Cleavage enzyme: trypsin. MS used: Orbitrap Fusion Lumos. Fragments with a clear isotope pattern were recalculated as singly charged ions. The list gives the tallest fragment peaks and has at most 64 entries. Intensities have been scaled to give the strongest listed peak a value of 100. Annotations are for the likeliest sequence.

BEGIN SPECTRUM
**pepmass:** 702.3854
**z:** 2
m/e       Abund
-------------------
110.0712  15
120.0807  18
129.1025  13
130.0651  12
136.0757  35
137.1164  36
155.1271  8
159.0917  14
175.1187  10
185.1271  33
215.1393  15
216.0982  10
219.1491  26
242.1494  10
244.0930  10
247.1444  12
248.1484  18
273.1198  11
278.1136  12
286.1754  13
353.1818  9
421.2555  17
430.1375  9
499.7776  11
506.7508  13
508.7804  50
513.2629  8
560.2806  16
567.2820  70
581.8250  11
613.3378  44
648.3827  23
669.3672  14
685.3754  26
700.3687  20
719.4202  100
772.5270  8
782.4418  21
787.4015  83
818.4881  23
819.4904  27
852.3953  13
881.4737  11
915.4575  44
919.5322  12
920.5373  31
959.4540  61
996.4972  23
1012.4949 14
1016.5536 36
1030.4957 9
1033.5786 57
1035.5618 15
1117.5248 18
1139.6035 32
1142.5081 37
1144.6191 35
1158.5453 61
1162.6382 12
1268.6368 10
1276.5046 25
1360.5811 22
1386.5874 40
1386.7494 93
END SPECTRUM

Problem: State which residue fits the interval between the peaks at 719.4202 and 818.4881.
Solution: The gap amounts to 99.0679; the matching residue is valine (V) at residue mass 99.0684.

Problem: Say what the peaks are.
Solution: 185.1271 [y1], 421.2555 [y3], 648.3827 [y5], 719.4202 [y6], 818.4881 [y7], 919.5322 [y8], 1033.5786 [y9], 1016.5536 [y9-NH3], 508.7804 [y9-NH3++], 1144.6191 [y10-NH3], 353.1818 [b3-H2O], 215.1393 [a2], 110.0712 [immonium H]

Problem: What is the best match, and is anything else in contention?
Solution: ELQNTVANLHVR(+10) [firm, 99%]

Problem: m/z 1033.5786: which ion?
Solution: The ion observed at m/z 1033.5786 is y9. It represents the last 9 residues (NTVANLHVR), charge 1+.

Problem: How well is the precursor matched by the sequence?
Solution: +0.4 ppm, based on a calculated m/z of 702.3851.

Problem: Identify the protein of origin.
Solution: Secretory carrier-associated membrane protein 2 (SCAMP2, O15127), residues 105 to 116.